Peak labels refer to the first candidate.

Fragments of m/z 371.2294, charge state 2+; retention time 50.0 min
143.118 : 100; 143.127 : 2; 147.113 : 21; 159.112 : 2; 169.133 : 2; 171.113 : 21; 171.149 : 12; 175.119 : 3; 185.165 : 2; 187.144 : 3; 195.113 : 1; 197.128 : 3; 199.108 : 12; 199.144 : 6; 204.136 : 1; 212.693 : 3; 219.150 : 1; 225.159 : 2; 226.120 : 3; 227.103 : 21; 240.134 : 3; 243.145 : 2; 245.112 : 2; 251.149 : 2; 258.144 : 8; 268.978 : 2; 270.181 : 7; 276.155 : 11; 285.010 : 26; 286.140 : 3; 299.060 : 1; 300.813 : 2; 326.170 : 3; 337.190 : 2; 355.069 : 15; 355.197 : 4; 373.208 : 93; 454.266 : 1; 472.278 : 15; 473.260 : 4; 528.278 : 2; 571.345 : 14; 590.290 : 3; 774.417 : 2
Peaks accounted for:
mz,ion
147.113,y1
276.155,y2
373.208,y3
472.278,y4
571.345,y5
171.113,b2
270.181,b3
258.144,y2-18
355.197,y3-18
454.266,y4-18
143.118,a2
169.133,internal VP-28
171.149,internal VV-28
197.128,internal VP
199.108,internal PE-28
199.144,internal VV
227.103,internal PE
326.170,internal VPE
Hits:
* GIVVPEK	0.99
Formula: C34H60N8O10; Mass error: +1.4 ppm; Share of listed intensity explained: 79%; Backbone bonds with an ion: 5 of 6; Source protein: Serine--tRNA ligase, cytoplasmic (Sars1, Q6P799); Residues the ladder does not order: G1-I2

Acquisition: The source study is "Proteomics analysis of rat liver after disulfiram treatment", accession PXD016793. Sample source (organism): Rattus norvegicus. Experimental condition: strain: Sprague-Dawley; material: liver; treatment: disulfiram; dose: 100 mg/kg body weight; medium: standard diet; time: 12 weeks. Digestion protease: trypsin. Peptides were fragmented with HCD and the spectra were recorded on Q Exactive.